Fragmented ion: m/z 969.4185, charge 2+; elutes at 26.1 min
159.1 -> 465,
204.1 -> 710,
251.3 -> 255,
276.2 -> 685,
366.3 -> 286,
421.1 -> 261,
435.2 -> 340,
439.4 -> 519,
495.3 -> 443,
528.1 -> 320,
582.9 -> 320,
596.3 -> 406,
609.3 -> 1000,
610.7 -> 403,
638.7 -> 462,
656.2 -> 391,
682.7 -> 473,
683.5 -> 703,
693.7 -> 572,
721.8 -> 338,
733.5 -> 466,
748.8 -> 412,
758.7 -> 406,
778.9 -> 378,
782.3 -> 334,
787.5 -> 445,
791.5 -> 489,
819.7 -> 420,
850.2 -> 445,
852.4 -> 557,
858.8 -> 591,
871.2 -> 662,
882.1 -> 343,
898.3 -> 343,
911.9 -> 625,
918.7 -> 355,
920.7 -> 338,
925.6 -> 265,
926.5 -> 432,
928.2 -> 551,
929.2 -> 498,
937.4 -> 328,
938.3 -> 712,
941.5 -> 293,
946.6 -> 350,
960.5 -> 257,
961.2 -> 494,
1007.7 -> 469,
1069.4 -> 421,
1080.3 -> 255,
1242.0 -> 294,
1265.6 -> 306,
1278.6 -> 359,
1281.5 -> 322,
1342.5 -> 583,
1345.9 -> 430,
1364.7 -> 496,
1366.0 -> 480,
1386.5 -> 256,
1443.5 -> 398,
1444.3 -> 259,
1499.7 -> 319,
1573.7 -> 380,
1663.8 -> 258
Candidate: WNGHTDM(+15.99)IDQDGLYEK (very strong)
PTMs: oxidation on M7; Molecular formula: C83H120N22O30S; Intensity explained: 23%; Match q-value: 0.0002; Protein: Prenylcysteine oxidase 1 (PCYOX1, Q9UHG3); Position in protein: 485-500; Organism: Homo sapiens
Fragment assignments: y2+ (276.2); y3-H2O+ (421.1); y3+ (439.4); b4+ (495.3); b5+ (596.3); y5+ (609.3); y14++ (819.7); y7+ (852.4); precursor-H2O++ (960.5); y9+ (1080.3); y11+ (1342.5); b12+ (1386.5); y12+ (1443.5); b13+ (1499.7)

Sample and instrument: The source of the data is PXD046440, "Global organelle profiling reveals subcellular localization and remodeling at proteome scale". Species in the dataset: Homo sapiens and Human coronavirus OC43. Conditions of this sample: strain: HEK293; material: cells. Digestion protease: trypsin. Fragment spectra were generated by HCD and measured on Orbitrap Fusion Lumos. Fragments were measured at unit resolution, so match them within 0.5 m/z.